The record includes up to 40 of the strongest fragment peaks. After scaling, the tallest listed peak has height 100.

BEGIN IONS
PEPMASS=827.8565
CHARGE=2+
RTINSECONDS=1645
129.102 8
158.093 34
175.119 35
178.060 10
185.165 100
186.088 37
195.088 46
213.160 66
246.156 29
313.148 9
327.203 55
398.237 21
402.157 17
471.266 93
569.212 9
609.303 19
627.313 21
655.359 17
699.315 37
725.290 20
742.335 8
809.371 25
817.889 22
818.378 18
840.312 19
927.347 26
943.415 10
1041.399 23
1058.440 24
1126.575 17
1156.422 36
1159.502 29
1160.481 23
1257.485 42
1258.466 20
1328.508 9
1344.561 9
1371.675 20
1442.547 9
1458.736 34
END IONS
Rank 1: LVNATDNSDSS[Phospho]PQAR, probability 0.85; else LVNATDNSDS[Phospho]SPQAR, probability 0.15
Too few site-determining ions to place the modification firmly.
Molecular formula: C62H104N21O30P | Calculated monoisotopic mass: 1653.6996 Da | Mass error: -0.7 ppm | Explained intensity: 68% | Backbone bonds with an ion: 11 of 14 | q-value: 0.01 | Protein match: Ankyrin repeat protein 1 (GL50803_0040014, A0A644F5X5) | Location: 1276-1290 | Protein's organism: Giardia intestinalis | Observed mass: 1653.698 Da
Fragment annotation, assuming the first: 175.119 [y1+], 246.156 [y2+], 471.266 [y4+], 725.290 [y6+], 840.312 [y7+], 927.347 [y8+], 1041.399 [y9+], 1156.422 [y10+], 1257.485 [y11+], 1328.508 [y12+], 1442.547 [y13+], 213.160 [b2+], 327.203 [b3+], 398.237 [b4+], 158.093 [y1-NH3+], 627.313 [y6-H3PO4+], 742.335 [y7-H3PO4+], 943.415 [y9-H3PO4+], 1058.440 [y10-H3PO4+], 1159.502 [y11-H3PO4+], 1344.561 [y13-H3PO4+], 185.165 [a2+], 186.088 [int(NA)]

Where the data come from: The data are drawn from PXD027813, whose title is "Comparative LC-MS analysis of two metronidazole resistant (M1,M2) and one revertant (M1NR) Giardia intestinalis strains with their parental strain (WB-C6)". The sample originates from Giardia lamblia ATCC 50803. Recorded for this sample: material: trophozoite cells; medium: TYI-S-33; strain: WB-C6; genotype: parental, metronidazole sensitive. Enzyme: trypsin. Measured on Q Exactive Plus (HCD).